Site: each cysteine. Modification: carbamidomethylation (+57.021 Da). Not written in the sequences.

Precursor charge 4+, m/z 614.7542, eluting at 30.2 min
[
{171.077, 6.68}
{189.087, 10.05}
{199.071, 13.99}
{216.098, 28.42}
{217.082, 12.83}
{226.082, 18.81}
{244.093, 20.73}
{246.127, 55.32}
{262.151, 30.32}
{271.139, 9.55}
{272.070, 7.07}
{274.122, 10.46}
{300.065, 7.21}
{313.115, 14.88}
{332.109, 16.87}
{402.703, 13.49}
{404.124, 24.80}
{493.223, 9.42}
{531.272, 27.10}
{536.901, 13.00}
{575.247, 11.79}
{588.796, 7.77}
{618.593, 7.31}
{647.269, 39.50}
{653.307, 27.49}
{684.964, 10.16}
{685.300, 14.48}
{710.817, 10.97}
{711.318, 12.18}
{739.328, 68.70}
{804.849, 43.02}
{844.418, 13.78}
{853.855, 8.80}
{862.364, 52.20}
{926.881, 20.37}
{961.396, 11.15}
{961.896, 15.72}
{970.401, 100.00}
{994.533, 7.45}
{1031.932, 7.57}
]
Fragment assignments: 262.15: y2 +SR; 402.70: y6 2+; 531.27: y8 2+ +KE; 653.31: y10 2+ +ED; 710.82: y11 2+ +D; 739.33: y12 2+ +G; 493.22: y12 3+; 804.85: y13 2+ +M; 536.90: y13 3+; 862.36: y14 2+ +D; 575.25: y14 3+; 926.88: y15 2+ +E; 970.40: y16 2+ +S; 647.27: y16 3+; 684.96: y17 3+ +I; 244.09: b2 +NE; 404.12: b3 +C; 853.86: y14-NH3 2+; 961.40: y16-H2O 2+; 961.90: y16-NH3 2+; 226.08: b2-H2O; 216.10: a2; 189.09: int. SE-CO; 199.07: int. SE-H2O; 217.08: int. SE; 246.13: int. CI-CO; 274.12: int. CI; 332.11: int. SED; 685.30: y17 3+ 13C; 711.32: y11 2+ 13C
Likeliest peptide: NECISEDMGDEDKEERQESR
Probability correct: 99%
Modified residues: only the fixed ones; Formula: C93H150N30O44S2; Theoretical neutral mass: 2454.9864 Da; Error: +0.5 ppm; Share of listed intensity explained: 89%; Bond coverage: 12 of 19; Source protein: BRCA1-A complex subunit RAP80 (UIMC1, Q96RL1); Location: 346-365; Taxon: Homo sapiens; Measured neutral mass: 2454.988 Da

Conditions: The sample was taken from Homo sapiens. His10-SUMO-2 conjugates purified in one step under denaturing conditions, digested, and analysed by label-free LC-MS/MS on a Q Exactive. Recorded for this sample: strain: U2OS; treatment: untreated; time: 0 h; extract: His10-SUMO-2 conjugate purification (denaturing). Proteolysis: trypsin. Fragmentation was carried out by HCD.